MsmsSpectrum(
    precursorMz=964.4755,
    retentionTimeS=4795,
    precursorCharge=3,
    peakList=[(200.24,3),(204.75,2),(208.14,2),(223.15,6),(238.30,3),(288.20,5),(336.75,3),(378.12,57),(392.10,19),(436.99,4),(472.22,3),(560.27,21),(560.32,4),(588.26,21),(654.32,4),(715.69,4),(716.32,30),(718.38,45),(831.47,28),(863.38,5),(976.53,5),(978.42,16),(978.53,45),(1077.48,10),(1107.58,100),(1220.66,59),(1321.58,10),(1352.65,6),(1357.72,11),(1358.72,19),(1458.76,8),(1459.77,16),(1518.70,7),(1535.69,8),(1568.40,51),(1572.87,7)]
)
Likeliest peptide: C(+39.99)PHPLQFDVQDLTHLEFISAASNLR
Chance of being right: 0.70
Explained peaks:
288.20  y(2)+
378.12  b(3)+
560.27  a(5)+
560.32  y(5)+
588.26  b(5)+
716.32  b(6)+
718.38  y(7)+
831.47  y(8)+
863.38  b(7)+
978.42  b(8)+
978.53  y(9)+
1077.48  b(9)+
1107.58  y(10)+
1220.66  y(11)+
1357.72  y(12)+
1458.76  y(13)+

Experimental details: Material from Schistosoma mansoni was analysed. The sample: material: esophageal fragment; time: adult, 45 days after mouse infection. The protease here was trypsin.